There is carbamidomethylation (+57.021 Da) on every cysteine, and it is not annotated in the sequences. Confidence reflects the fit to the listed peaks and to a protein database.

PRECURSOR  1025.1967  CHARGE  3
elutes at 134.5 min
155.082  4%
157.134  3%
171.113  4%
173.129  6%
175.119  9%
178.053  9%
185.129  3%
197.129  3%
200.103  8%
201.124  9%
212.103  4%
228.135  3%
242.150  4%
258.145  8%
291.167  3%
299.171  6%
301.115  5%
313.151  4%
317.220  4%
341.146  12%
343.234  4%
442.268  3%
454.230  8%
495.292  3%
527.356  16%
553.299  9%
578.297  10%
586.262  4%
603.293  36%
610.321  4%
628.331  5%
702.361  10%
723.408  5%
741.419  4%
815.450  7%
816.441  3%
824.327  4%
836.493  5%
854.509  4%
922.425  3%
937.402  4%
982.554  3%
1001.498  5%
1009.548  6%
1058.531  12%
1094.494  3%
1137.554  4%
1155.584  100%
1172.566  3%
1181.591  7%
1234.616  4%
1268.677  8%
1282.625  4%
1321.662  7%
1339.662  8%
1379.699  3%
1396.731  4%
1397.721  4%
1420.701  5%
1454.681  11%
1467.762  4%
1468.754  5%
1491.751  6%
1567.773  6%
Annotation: 155.08 is PG internal, 157.13 is LA-CO internal, 171.11 is GL internal, 173.13 is a2, 175.12 is y1, 185.13 is LA internal, 197.13 is VP internal, 200.10 is AQ internal, 201.12 is b2, 212.10 is PGG internal, 242.15 is LQ internal, 258.15 is b3, 299.17 is VAQ internal, 341.15 is PGGE internal, 442.27 is b5, 454.23 is PGGEI internal, 495.29 is b6-H2O, 553.30 is PGGEIV internal, 578.30 is y11++, 586.26 is y5-NH3, 603.29 is y5, 610.32 is b7-H2O, 628.33 is b7, 702.36 is y6, 723.41 is b8-H2O, 741.42 is b8, 815.45 is y7, 836.49 is b9-H2O, 854.51 is b9, 982.55 is b10, 1001.50 is y9, 1058.53 is y10, 1155.58 is y11, 1268.68 is y12, 1379.70 is y13-NH3, 1396.73 is y13, 1420.70 is b14, 1467.76 is y14, 1468.75 is y14 13C
Rank 1: TVGLAADLLQSM[Oxidation]GM[Oxidation]SVAQLPGGEIVPAMER
Assignment confidence: almost certain
Mods: oxidation on M12 and oxidation on M14 | Molecular formula: C130H221N35O44S3 | Backbone bonds with an ion: 18 of 29 | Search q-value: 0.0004

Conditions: Cleaved with trypsin. Instrument = Q Exactive.